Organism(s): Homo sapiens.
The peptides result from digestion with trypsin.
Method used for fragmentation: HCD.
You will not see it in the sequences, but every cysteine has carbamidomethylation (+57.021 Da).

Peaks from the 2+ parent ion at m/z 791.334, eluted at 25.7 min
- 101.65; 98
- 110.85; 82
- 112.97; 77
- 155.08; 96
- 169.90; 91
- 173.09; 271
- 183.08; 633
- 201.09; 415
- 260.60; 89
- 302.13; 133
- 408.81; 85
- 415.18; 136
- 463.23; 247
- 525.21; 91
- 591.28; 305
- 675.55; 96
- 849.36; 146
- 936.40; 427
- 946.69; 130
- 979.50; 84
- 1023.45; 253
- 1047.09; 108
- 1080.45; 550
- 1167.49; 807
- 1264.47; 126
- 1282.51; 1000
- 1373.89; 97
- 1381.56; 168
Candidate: (ac)-ASVDSGSSEEQGGSSR (99%)
PTMs: acetylation on the N-terminus
Elemental formula: C59H96N20O31
Cleavages seen: 9 of 15
Protein match: Polymeric immunoglobulin receptor (PIGR, P01833)
Position in protein: 623-638
Species: Homo sapiens
Fragment ions: y(13) (1282.51), y(12) (1167.49), b(2)-H2O (183.08), y(11) (1080.45), y(9) (936.40), b(2) (201.09), y(6) (591.28), a(2) (173.09), y(10) (1023.45), y(5) (463.23), y(14) (1381.56), y(8) (849.36), b(4) (415.18), int. SVD (302.13)